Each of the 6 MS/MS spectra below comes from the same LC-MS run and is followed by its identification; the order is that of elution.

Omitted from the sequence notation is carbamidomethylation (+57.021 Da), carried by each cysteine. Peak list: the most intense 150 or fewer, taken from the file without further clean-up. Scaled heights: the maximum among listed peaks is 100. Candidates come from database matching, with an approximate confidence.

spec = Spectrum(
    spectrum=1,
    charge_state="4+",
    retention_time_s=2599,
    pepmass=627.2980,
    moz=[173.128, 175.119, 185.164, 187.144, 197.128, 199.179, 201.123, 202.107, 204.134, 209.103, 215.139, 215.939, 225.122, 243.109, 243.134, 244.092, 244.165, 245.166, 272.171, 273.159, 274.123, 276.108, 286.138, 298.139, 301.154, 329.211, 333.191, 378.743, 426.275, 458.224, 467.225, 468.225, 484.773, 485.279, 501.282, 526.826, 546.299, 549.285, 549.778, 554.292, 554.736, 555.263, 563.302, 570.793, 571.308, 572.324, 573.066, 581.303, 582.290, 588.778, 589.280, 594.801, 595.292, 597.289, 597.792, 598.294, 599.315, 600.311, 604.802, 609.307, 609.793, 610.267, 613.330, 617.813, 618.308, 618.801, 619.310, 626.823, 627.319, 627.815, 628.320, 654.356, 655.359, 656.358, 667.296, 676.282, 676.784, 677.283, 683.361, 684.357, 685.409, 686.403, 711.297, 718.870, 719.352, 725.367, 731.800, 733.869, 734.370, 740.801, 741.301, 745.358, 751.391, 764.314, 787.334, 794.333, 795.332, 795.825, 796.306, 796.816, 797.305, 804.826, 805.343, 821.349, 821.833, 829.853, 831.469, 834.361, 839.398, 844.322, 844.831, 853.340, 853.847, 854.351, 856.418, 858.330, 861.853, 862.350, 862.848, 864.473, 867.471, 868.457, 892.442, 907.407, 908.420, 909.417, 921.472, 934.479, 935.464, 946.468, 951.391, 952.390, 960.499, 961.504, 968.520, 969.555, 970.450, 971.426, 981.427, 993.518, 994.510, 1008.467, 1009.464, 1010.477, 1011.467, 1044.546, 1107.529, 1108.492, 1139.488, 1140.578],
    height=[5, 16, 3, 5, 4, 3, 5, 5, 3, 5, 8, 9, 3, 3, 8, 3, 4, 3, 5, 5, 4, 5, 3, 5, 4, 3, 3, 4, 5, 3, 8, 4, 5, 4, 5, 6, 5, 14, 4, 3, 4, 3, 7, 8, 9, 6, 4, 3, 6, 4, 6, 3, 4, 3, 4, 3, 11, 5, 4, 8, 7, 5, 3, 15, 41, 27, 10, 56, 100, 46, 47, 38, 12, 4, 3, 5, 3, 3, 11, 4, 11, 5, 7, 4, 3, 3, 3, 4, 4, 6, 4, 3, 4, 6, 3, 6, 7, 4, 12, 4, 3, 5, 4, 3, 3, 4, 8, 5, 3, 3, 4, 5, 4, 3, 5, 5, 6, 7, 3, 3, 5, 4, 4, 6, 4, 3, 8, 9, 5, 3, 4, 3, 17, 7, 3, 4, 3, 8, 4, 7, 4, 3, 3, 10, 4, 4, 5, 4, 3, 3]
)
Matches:
1. ICKVLAVNQENEHLM(ox)EDYER | 0.99
Formula: C105H168N30O37S2 | Calculated mass: 2505.1628 Da | Intensity explained: 15% | Organism: Mus musculus | Residues whose order the peaks leave open: I1-C2, K3-V4, L5-A6, N11-E12, E16-D17, Y18-E19
Peak labels: 175.119 y1, 796.306 y12-NH3²⁺, 685.409 b6, 467.225 y3, 971.426 y7, 711.297 y5, 862.350 y13²⁺+i, 861.853 y13²⁺, 740.801 y11²⁺, 794.333 y6-CH4SO, 853.340 y13-NH3²⁺, 501.282 b4, 610.267 y9-H2O²⁺, 804.826 y12²⁺, 858.330 y6, 676.282 y10²⁺, 1011.467 b17-H2O²⁺, 554.736 y8²⁺, 468.225 y3+i, 741.301 y11²⁺+i, 1108.492 y8, 829.853 y13-CH4SO²⁺, 853.847 y13-NH3²⁺+i, 274.123 b2, 731.800 y11-H2O²⁺, 862.848 y13²⁺+2i, 677.283 y10²⁺+2i, 854.351 y13-NH3²⁺+2i, 676.784 y10²⁺+i

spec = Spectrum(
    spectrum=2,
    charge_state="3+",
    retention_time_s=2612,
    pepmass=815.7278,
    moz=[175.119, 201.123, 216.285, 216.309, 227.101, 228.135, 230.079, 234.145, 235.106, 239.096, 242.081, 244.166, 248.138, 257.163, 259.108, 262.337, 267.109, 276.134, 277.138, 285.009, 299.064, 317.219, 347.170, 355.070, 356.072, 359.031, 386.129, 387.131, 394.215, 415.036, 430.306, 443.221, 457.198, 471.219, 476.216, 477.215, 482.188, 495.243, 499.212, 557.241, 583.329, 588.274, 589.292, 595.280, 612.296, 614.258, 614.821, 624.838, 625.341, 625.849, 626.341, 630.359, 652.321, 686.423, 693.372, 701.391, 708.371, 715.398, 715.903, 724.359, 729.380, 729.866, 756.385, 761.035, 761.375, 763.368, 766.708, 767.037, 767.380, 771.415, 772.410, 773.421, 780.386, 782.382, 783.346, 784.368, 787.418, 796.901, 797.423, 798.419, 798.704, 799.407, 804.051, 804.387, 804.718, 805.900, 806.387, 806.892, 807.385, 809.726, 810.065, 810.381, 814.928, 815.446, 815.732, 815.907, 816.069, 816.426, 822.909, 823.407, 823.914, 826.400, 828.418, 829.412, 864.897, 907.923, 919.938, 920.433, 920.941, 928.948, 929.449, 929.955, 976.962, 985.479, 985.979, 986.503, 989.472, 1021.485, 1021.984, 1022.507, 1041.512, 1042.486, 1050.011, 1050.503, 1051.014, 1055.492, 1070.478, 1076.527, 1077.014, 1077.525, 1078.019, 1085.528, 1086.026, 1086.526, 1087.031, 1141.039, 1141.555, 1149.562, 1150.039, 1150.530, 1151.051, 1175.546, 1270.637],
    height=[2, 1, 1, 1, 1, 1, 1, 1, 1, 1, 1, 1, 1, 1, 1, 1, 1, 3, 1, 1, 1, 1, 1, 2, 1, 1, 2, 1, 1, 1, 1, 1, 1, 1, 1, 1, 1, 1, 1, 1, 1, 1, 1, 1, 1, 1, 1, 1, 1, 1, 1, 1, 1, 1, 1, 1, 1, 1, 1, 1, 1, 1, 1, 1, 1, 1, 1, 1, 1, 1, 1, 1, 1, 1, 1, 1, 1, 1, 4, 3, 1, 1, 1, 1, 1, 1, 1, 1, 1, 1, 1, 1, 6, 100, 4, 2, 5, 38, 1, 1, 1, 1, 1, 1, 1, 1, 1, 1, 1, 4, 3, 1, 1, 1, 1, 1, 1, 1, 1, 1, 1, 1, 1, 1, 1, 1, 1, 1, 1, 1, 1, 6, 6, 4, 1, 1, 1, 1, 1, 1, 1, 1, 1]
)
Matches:
1. FQAEIPDRLAEGESDNRNQQK | 0.99
Formula: C101H161N33O38 | Calculated mass: 2444.1680 Da | Intensity explained: 25% | Organism: Mus musculus | Residues whose order the peaks leave open: P6-D7, R8-E11, G12-E13, S14-D15, N16-Q20
Peak labels: 1085.528 y19²⁺, 1086.026 y19²⁺+i, 816.069 parent³⁺+i, 815.732 parent³⁺, 1086.526 y19²⁺+2i, 928.948 y16²⁺, 276.134 b2, 929.449 y16²⁺+i, 985.979 y17²⁺+i, 985.479 y17²⁺, 1050.503 y18²⁺+i, 920.433 y16-NH3²⁺, 929.955 y16²⁺+2i, 347.170 b3, 1077.014 b19-H2O²⁺, 1077.525 b19-H2O²⁺+i, 1050.011 y18²⁺, 394.215 y6²⁺, 476.216 b4, 787.418 y6, 259.108 b2-NH3, 1051.014 y18²⁺+2i, 766.708 y20³⁺, 822.909 y14²⁺, 1150.039 b20²⁺, 823.407 y14²⁺+i, 989.472 y8, 588.274 y10²⁺, 1076.527 y19-H2O²⁺, 810.065 parent-NH3³⁺, 1087.031 y19²⁺+3i, 784.368 b7-NH3, 767.037 y20³⁺+i, 1175.546 y10, 1078.019 b19-H2O²⁺+2i, 1270.637 b11, 1041.512 y18-NH3²⁺, 277.138 b2+i, 823.914 y14²⁺+2i, 976.962 y17-NH3²⁺, 248.138 a2, 1141.039 b20-H2O²⁺, 1149.562 y20²⁺, 919.938 y16-H2O²⁺, 809.726 parent-H2O³⁺, 920.941 y16-NH3²⁺+i, 763.368 b14-H2O²⁺, 495.243 y8²⁺, 443.221 y7-NH3²⁺, 257.163 y2-H2O, 589.292 b5, 477.215 b4+i, 230.079 int(DN)

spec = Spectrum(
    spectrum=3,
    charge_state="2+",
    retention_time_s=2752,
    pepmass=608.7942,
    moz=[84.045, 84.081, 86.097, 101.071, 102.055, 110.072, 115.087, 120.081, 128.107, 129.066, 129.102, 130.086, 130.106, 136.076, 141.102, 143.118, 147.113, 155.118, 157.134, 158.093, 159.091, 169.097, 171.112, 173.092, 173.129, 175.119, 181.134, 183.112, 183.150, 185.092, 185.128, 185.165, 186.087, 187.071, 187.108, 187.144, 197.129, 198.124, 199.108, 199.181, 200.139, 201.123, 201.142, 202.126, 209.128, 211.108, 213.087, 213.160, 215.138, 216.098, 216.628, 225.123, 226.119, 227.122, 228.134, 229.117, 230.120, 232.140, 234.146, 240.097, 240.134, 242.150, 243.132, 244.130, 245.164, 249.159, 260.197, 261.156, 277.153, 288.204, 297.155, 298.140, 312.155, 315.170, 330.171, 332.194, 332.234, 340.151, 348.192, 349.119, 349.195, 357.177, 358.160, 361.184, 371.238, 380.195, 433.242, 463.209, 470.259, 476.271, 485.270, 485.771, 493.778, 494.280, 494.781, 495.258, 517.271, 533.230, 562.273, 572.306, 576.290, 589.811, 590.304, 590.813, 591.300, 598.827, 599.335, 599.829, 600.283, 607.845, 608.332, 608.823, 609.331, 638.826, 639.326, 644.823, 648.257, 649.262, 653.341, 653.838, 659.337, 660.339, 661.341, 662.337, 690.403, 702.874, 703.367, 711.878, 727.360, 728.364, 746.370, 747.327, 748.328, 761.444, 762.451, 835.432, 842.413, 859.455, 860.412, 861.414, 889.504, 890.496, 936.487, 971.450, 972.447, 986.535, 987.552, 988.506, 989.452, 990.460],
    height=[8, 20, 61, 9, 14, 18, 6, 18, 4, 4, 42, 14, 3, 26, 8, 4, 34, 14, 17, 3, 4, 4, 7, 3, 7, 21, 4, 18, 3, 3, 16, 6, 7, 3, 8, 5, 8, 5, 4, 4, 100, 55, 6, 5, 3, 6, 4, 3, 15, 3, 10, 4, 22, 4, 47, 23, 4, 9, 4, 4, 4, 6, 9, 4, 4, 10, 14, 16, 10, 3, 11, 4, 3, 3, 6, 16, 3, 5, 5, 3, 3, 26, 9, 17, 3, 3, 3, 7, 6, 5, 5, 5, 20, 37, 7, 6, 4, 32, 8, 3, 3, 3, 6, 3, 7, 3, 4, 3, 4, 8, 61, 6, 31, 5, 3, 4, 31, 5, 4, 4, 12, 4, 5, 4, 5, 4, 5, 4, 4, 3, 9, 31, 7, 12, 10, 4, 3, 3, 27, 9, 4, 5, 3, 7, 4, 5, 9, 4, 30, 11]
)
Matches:
1. NIELVDGDEGR | 0.99
Formula: C49H81N15O21 | Calculated mass: 1215.5731 Da | Intensity explained: 33% | Organism: Mus musculus | Residues whose order the peaks leave open: N1-I2, G7-D8
Peak labels: 200.139 a2, 86.097 immonium L/I, 228.134 b2, 533.230 y5, 648.257 y6, 747.327 y7, 989.452 y9, 860.412 y8, 357.177 b3, 175.119 y1, 361.184 y3, 102.055 immonium E, 990.460 y9+i, 861.414 y8+i, 232.140 y2, 84.045 immonium E-H2O, 748.328 y7+i, 971.450 y9-H2O, 211.108 b2-NH3, 201.142 a2+i, 470.259 b4, 649.262 y6+i, 340.151 b3-NH3, 972.447 y9-H2O+i, 600.283 parent-NH3²⁺, 158.093 y1-NH3

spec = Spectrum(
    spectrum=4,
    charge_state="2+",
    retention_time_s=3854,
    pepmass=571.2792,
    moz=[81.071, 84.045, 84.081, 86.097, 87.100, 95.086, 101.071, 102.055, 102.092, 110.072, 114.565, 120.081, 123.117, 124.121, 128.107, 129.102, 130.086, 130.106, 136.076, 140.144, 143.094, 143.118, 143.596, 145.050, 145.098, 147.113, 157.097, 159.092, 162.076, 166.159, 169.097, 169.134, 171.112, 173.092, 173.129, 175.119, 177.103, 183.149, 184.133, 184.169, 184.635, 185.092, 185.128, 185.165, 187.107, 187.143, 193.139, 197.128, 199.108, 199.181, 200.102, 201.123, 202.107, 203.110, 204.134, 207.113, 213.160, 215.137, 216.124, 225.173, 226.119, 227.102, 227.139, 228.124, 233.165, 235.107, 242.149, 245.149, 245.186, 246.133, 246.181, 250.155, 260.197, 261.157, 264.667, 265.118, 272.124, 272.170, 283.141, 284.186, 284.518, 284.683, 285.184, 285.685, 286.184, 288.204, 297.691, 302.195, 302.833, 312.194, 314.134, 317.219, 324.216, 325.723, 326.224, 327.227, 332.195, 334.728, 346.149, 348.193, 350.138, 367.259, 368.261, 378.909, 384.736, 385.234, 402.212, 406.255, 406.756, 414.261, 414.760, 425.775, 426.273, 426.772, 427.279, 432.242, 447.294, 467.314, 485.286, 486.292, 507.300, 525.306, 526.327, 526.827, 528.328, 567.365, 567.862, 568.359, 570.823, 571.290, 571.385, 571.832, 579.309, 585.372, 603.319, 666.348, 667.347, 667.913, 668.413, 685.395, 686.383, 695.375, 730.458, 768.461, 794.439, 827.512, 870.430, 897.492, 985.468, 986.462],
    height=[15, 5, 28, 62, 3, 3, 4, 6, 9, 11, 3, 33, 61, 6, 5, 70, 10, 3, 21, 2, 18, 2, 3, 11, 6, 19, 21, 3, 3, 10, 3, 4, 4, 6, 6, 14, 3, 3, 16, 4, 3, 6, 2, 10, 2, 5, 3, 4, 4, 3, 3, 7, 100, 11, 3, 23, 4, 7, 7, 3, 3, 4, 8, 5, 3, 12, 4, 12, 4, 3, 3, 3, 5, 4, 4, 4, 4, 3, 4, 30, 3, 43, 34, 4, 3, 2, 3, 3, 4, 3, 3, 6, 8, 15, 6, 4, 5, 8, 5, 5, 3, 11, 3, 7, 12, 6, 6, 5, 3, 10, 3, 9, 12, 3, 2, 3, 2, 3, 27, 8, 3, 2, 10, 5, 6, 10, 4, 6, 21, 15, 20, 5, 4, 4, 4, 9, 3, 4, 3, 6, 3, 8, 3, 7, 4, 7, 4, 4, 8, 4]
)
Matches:
1. GVDGFSFDAVK | 0.99
Formula: C52H76N12O17 | Calculated mass: 1140.5451 Da | Intensity explained: 17% | Organism: Mus musculus | Residues whose order the peaks leave open: G1-V2, G4-F5
Peak labels: 129.102 a2, 120.081 immonium F, 84.081 immonium K-NH3, 157.097 b2, 147.113 y1, 130.086 y1-NH3, 666.348 y6, 985.468 y9, 317.219 y3, 870.430 y8, 579.309 y5, 272.124 b3, 667.347 y6+i, 130.106 a2+i, 246.181 y2, 432.242 y4

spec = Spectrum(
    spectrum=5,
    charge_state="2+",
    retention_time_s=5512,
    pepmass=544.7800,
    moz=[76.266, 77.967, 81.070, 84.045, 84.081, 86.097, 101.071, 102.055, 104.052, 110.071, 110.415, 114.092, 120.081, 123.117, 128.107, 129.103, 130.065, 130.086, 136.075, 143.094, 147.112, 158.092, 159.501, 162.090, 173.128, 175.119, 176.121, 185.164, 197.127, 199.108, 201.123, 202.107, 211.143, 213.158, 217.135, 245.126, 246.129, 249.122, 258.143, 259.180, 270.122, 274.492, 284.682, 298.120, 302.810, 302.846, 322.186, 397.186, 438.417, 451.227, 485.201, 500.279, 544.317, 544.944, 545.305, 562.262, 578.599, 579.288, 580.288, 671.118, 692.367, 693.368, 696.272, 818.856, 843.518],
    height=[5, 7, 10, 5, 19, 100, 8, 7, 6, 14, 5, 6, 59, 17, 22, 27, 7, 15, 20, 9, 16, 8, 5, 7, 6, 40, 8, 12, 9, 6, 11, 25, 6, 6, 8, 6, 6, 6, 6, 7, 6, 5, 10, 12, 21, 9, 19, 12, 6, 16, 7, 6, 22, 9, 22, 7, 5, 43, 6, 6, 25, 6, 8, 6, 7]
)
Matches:
1. (pyro)-QWVIQEFR | 0.99
Formula: C52H73N13O13 | Calculated mass: 1087.5451 Da | Intensity explained: 47% | Organism: Mus musculus | Residues whose order the peaks leave open: Q1-W2
Peak labels: 86.097 immonium L/I, 120.081 immonium F, 579.288 y4, 175.119 y1, 692.367 y5, 322.186 y2, 451.227 y3, 397.186 b3, 185.164 int(VI-CO), 298.120 b2, 158.092 y1-NH3, 176.121 y1+i, 101.071 immonium Q, 562.262 y4-NH3, 102.055 immonium E, 693.368 y5+i, 270.122 a2, 213.158 int(VI), 580.288 y4+i, 84.045 a1

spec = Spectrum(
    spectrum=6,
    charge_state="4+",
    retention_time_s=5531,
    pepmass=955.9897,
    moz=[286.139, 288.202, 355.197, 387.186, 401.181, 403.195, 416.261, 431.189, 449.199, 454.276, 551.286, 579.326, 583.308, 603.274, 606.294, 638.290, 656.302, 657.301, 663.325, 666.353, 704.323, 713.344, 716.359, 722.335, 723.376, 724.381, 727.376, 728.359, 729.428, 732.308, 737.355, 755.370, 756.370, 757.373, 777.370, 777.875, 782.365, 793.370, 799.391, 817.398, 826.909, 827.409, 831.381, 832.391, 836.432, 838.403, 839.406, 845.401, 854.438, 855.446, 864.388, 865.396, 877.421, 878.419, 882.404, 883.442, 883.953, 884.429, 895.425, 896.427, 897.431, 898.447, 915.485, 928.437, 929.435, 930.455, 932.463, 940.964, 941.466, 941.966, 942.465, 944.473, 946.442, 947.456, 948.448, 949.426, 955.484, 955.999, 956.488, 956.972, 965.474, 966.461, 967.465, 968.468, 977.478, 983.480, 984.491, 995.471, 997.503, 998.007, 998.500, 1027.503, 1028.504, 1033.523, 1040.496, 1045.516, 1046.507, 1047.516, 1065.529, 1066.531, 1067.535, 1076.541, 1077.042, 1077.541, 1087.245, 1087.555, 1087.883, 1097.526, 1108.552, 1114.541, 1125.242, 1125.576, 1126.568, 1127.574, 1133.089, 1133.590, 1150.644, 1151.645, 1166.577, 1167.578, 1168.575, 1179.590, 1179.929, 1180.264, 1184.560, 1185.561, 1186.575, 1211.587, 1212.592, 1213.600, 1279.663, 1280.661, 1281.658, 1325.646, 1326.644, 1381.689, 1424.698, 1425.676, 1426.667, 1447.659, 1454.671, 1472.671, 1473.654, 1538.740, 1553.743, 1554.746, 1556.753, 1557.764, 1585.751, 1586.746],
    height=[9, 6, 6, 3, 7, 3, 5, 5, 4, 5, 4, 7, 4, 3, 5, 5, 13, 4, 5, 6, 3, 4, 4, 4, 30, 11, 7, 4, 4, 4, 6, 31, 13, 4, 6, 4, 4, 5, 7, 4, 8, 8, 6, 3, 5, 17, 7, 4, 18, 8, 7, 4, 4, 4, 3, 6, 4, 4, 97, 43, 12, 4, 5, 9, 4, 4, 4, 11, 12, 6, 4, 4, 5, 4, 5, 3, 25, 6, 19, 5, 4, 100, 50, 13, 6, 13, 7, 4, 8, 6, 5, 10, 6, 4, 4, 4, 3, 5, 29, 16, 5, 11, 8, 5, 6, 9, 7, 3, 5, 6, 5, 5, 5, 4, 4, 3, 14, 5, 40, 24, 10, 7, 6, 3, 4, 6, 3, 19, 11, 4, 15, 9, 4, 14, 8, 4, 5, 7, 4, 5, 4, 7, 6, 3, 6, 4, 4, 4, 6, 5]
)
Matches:
1. EGVYITEEIHNTGLLSALDLVEVNPHLATSEEEAK | 0.90
Formula: C167H266N42O60 | Calculated mass: 3819.9054 Da | Intensity explained: 20% | Organism: Mus musculus | Residues whose order the peaks leave open: E1-V3, I5-T6, E7-G13, S16-A17, T29-K35
Peak labels: 1211.587 y11, 1325.646 y12, 941.466 y17²⁺+i, 1212.592 y11+i, 940.964 y17²⁺, 1076.541 y20²⁺, 286.139 b3, 826.909 y15²⁺, 997.503 y18²⁺, 1326.644 y12+i, 1077.042 y20²⁺+i, 827.409 y15²⁺+i, 864.388 y8, 1425.676 b13-H2O, 777.370 y14²⁺, 883.442 y16²⁺, 941.966 y17²⁺+2i, 1553.743 y14, 998.007 y18²⁺+i, 1114.541 y10, 977.478 y9, 793.370 y7, 1077.541 y20²⁺+2i, 606.294 y11²⁺, 663.325 b6, 1424.698 y13, 431.189 b4-H2O, 1554.746 y14+i, 449.199 b4, 865.396 y8+i, 1556.753 b14, 1213.600 y11+2i, 713.344 b13-H2O²⁺, 777.875 y14²⁺+i, 932.463 y17-NH3²⁺, 942.465 y17²⁺+3i, 1557.764 b14+i, 722.335 b13²⁺, 1133.089 y21²⁺, 1133.590 y21²⁺+i, 1097.526 y10-NH3, 1538.740 b14-H2O

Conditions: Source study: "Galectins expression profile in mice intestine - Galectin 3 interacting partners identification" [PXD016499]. Species of origin: Mus musculus. Digestion protease: trypsin. Precursors were fragmented using HCD.